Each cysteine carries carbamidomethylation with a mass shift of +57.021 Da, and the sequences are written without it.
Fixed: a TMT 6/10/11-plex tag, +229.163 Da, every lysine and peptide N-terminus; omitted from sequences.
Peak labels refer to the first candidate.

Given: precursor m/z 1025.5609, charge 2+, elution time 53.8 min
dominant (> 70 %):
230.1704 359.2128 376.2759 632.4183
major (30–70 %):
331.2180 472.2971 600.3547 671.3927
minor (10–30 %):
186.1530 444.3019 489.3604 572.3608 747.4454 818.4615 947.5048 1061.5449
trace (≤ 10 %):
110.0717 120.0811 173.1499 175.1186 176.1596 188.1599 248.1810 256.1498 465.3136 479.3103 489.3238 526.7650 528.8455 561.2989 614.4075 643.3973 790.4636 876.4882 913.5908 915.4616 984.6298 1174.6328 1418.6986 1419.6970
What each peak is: {"376.2759": "y1 +K", "489.3604": "y2 +I", "632.4183": "y3 +E[+14.0157]", "747.4454": "y4 +D", "876.4882": "y5 +E", "359.2128": "b1 +E", "472.2971": "b2 +L", "600.3547": "b3 +Q", "671.3927": "b4 +A", "818.4615": "b5 +F", "947.5048": "b6 +E", "1061.5449": "b7 +N", "1174.6328": "b8 +I", "1418.6986": "b10 +ED", "614.4075": "y3-18", "331.2180": "a1", "444.3019": "a2", "572.3608": "a3", "643.3973": "a4", "790.4636": "a5", "120.0811": "immonium F", "230.1704": "whole tag", "1419.6970": "b10 isotope"}
ID: ELQAFENIEDE[+14.0157]IK (90%)
PTMs: methylation on E11 | Formula: C86[13C]8H150N18[15N]2O30 | Precursor error: +1.8 ppm | Matched intensity: 85% | Cleavages seen: 12 of 12 | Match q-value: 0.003 | Species: Mus musculus | Precursor neutral mass: 2049.107 Da | Residues whose order the peaks leave open: none

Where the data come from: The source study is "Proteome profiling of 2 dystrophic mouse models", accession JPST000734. Sampled organism(s): Mus musculus. The sample: strain: C57BL/6 background; material: tibialis anterior muscle; health: mixed: healthy and Duchenne muscular dystrophy models; time: 80 weeks of age; multiplexed genotypes: wild type, mdx, mdx52 (3 mice each); fraction: IEF fraction 12. Protease used: trypsin. Note that the data were acquired on Q Exactive with HCD fragmentation.